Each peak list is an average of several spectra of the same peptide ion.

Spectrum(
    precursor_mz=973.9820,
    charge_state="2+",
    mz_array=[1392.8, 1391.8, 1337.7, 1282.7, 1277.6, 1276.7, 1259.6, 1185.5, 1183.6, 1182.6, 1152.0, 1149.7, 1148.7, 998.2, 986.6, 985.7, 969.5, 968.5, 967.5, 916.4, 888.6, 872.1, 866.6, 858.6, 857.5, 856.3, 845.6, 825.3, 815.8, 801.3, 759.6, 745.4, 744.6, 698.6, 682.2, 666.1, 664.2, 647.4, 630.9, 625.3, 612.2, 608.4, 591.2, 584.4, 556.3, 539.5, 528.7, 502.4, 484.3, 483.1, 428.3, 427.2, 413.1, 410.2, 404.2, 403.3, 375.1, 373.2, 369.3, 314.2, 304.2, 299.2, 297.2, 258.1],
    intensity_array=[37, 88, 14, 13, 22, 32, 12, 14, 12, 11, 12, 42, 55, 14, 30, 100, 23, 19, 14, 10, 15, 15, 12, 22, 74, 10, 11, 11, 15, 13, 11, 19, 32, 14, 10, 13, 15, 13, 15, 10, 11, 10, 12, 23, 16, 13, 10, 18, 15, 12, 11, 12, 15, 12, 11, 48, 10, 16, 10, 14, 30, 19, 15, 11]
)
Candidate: GQIQEN[Deamidated]QYQLNQVVER
Match confidence: 0.85
Not ruled out: GQIQENQYQLN[Deamidated]QVVER, probability 0.15
These differ only in where the modification sits.
PTMs: deamidation on N6
Calculated mass: 1945.9494 Da
Source protein: Cell division coordinator CpoB (cpoB, P45955)
Location: 75-90
Taxon: Escherichia coli
Stretches of unproven order: G1-I3, N11-Q12, E15-R16
Interpreted peaks (first sequence): 299.2 is b3, 304.2 is y2, 403.3 is y3, 404.2 is y3 isotope, 410.2 is b4-NH3, 427.2 is b4, 484.3 is y4-H2O or y8-H2O 2+, 502.4 is y4, 556.3 is b5, 744.6 is y6, 857.5 is y7, 858.6 is y7 isotope, 967.5 is y8-H2O, 968.5 is y8-NH3, 985.7 is y8, 986.6 is y8 isotope, 1148.7 is y9, 1149.7 is y9 isotope, 1185.5 is b10-H2O, 1276.7 is y10, 1277.6 is y10 isotope, 1391.8 is y11, 1392.8 is y11 isotope

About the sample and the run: Organism: Escherichia coli. MS2 fragmentation method: HCD. Fragment m/z values are accurate only to about 0.5.